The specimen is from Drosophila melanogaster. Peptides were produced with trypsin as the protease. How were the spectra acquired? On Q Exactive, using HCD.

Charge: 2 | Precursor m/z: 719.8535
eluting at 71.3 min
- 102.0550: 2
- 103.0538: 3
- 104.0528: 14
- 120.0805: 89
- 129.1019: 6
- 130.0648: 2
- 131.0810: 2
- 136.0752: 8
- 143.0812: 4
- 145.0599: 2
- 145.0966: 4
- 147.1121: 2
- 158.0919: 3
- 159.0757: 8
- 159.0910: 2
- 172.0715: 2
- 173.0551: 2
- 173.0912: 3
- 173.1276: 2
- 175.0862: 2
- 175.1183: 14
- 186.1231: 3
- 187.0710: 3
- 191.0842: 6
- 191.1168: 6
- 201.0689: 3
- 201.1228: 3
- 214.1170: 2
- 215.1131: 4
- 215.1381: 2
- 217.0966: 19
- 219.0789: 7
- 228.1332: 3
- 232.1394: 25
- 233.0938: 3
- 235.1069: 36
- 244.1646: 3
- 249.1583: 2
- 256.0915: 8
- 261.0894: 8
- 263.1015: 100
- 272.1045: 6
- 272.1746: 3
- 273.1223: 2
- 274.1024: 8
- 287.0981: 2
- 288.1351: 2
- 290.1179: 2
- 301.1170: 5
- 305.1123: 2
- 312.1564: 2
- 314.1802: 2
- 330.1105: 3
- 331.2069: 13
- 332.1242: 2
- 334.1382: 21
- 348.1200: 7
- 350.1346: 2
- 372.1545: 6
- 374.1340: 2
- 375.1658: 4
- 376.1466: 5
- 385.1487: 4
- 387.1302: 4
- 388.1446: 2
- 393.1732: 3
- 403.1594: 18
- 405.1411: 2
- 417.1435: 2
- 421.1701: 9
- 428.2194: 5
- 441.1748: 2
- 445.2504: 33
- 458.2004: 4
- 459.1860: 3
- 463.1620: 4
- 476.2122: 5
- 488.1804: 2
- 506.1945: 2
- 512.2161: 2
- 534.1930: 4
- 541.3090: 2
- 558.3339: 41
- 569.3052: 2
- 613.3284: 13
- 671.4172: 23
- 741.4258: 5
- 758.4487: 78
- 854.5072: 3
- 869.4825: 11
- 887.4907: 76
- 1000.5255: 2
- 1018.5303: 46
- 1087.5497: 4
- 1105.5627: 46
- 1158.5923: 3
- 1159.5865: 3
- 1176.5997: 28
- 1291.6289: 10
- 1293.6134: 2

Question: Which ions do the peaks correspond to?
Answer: y1 +R at 175.1183; y2 +G at 232.1394; y3 +V at 331.2069; y4 +N at 445.2504; y5 +L at 558.3339; y6 +L at 671.4172; y7 +S at 758.4487; y8 +E at 887.4907; y9 +M at 1018.5303; y10 +S at 1105.5627; y11 +A at 1176.5997; y12 +D at 1291.6289; b2 +FD at 263.1015; b3 +A at 334.1382; b4 +S at 421.1701; y1-NH3 at 158.0919; y2-NH3 at 215.1131; y3-NH3 at 314.1802; y4-NH3 at 428.2194; y5-NH3 at 541.3090; y7-NH3 at 741.4258; y8-H2O at 869.4825; y9-H2O at 1000.5255; y10-H2O at 1087.5497; y11-H2O at 1158.5923; b4-H2O at 403.1594; a2 at 235.1069; a4 at 393.1732; internal AS-CO at 131.0810; internal AS at 159.0757; internal SL-CO at 173.1276; internal NV-CO at 186.1231; internal DA at 187.0710; internal SM-CO at 191.0842; internal SM-H2O at 201.0689; internal SL at 201.1228; internal NV at 214.1170; internal SM at 219.0789; internal LN at 228.1332; internal ME-CO at 233.0938; internal DAS-H2O at 256.0915; internal ME at 261.0894; internal ASM-H2O at 272.1045; internal DAS at 274.1024; internal ASM at 290.1179; internal SME-H2O at 330.1105; internal SME at 348.1200; internal DASM at 405.1411; Imm-E at 102.0550; Imm-M at 104.0528; Imm-F at 120.0805; y11-H2O iso1 at 1159.5865

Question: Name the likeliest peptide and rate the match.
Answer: FDASMESLLNVGR, probability 99%

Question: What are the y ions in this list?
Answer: y1, y2, y3, y4, y5, y6, y7, y8, y9, y10, y11 and y12.